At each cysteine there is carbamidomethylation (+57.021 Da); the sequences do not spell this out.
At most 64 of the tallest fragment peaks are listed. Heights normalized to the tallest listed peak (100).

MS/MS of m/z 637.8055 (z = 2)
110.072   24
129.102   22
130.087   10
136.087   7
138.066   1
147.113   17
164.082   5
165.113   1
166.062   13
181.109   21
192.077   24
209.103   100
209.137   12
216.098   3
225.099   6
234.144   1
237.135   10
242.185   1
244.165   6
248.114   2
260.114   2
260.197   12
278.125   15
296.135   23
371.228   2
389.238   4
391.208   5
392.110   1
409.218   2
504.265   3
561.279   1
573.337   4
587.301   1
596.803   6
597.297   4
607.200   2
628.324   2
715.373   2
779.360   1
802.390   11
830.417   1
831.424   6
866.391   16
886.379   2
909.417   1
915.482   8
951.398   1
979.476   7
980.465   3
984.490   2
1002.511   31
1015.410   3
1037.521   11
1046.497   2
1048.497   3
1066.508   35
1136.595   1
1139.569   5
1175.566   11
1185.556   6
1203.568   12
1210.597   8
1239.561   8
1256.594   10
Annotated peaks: {"147.113": "y1", "260.197": "y2", "389.238": "y3", "504.265": "y4", "779.360": "y6", "866.391": "y7", "979.476": "y8", "1066.508": "y9", "1203.568": "y10", "209.103": "b2", "296.135": "b3", "409.218": "b4", "886.379": "b8", "1015.410": "b9", "129.102": "y1-H2O", "130.087": "y1-NH3", "242.185": "y2-H2O", "371.228": "y3-H2O", "587.301": "y5-CH4SO", "802.390": "y7-CH4SO", "915.482": "y8-CH4SO", "1002.511": "y9-CH4SO", "1048.497": "y9-H2O", "1139.569": "y10-CH4SO", "1185.556": "y10-H2O", "278.125": "b3-H2O", "391.208": "b4-H2O", "181.109": "a2", "216.098": "int. SQ", "225.099": "int. HS", "392.110": "int. M(+15.99)DE", "110.072": "imm. H"}
Assignment: AHSISQM(+15.99)DELK (confidence 0.99)
Modifications: oxidation on M7
Elemental formula: C52H87N15O20S
Mass error: -0.6 ppm
Cleavages seen: 9 of 10
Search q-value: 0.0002
Measured neutral mass: 1273.596 Da
Order taken from the database: Q6-M7

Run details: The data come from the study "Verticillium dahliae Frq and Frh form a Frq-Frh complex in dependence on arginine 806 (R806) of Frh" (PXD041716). Organism(s): Verticillium dahliae JR2. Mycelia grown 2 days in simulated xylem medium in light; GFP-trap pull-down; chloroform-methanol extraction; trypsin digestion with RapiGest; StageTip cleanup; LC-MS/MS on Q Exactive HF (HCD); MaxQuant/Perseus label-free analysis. Sample details: strain: JR2; material: mycelium; medium: simulated xylem medium; time: 2 days; extract: GFP pull-down eluate. Proteins were subjected to digestion with trypsin. The measurements were made on Q Exactive HF. Fragments with a clear isotope pattern were recalculated as singly charged ions.